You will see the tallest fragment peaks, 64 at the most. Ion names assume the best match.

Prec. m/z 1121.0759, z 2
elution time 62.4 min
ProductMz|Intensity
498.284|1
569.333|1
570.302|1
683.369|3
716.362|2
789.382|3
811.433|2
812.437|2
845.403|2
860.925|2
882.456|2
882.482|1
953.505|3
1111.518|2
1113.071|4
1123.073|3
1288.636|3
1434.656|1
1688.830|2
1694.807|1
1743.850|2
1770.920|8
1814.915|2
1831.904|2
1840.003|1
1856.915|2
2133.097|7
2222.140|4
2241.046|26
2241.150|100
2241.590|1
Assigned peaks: 683.369: b7, 953.505: b10, 1288.636: y12, 845.403: y7, 1814.915: y18, 716.362: y6, 811.433: b8, 882.456: b9, 1743.850: y17, 570.302: y5-H2O, 498.284: b5
Candidate: IAELAGQQAAGTLTAEQLENGR [90%]
Modifications: none | Formula: C93H157N29O35 | Theoretical neutral mass: 2240.1397 Da | Precursor error: -1.1 ppm | Share of listed intensity explained: 12% | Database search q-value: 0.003 | Order taken from the database: I1-L4, G6-Q7, G11-A15, Q17-R22

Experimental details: Digestion was done with trypsin. Acquisition instrument: timsTOF HT.